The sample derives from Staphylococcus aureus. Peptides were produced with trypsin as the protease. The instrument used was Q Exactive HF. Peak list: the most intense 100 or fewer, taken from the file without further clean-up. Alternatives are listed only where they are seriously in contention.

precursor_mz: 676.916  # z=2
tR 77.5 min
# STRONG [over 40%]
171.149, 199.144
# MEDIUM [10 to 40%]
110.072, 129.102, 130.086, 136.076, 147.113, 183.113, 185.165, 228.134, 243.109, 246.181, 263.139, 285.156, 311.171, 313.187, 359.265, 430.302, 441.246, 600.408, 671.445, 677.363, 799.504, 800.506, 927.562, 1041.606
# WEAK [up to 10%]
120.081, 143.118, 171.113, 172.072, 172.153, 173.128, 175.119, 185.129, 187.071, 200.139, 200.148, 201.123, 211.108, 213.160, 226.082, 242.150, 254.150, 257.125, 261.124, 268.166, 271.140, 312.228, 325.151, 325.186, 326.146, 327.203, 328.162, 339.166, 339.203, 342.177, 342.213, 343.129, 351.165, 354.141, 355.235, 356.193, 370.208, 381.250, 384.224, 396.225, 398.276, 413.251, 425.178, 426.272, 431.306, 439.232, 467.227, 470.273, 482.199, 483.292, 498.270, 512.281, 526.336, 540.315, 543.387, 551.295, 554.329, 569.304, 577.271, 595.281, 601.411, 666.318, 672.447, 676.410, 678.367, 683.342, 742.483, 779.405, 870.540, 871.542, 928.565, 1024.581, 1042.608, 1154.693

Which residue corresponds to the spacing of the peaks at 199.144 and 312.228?
The two peaks differ by 113.084; this matches leucine or isoleucine (L/I), residue mass 113.084.

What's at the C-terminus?
Lysine, i.e. K.

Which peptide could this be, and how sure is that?
VVLNGAGAAGIAIVK
Assignment confidence: 0.99

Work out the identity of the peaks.
y1-H2O at 129.102; y1-NH3 at 130.086; internal-GI-CO at 143.118; y1 at 147.113; internal-GI at 171.113; a2 at 171.149; internal-NG at 172.072; a2 isotope at 172.153; internal-IA at 185.129; internal-VL-CO at 185.165; b2 at 199.144; internal-LN-CO at 200.139; b2 isotope at 200.148; internal-VL at 213.160; internal-LN at 228.134; internal-AGI at 242.150; internal-NGA at 243.109; y2 at 246.181; internal-GAGA at 257.125; internal-AGAA at 271.140; internal-LNG at 285.156; b3 at 312.228; internal-AAGI at 313.187; internal-VLN at 327.203; internal-GIAI at 355.235; internal-LNGA at 356.193; y3 at 359.265; internal-VLNG at 384.224; a4 at 398.276; b4 at 426.272; y4 at 430.302; y4 isotope at 431.306; b5 at 483.292; a6 at 526.336; y5 at 543.387; b6 at 554.329; y6 at 600.408; y6 isotope at 601.411; y7 at 671.445; y7 isotope at 672.447; y8 at 742.483; y9 at 799.504; y9 isotope at 800.506; y10 at 870.540; y10 isotope at 871.542; y11 at 927.562; y11 isotope at 928.565; y12-NH3 at 1024.581; y12 at 1041.606; y12 isotope at 1042.608; y13 at 1154.693

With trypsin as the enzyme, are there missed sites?
The peptide contains none.

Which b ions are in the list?
b2, b3, b4, b5 and b6.

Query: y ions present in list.
y1, y2, y3, y4, y5, y6, y7, y8, y9, y10, y11, y12 and y13.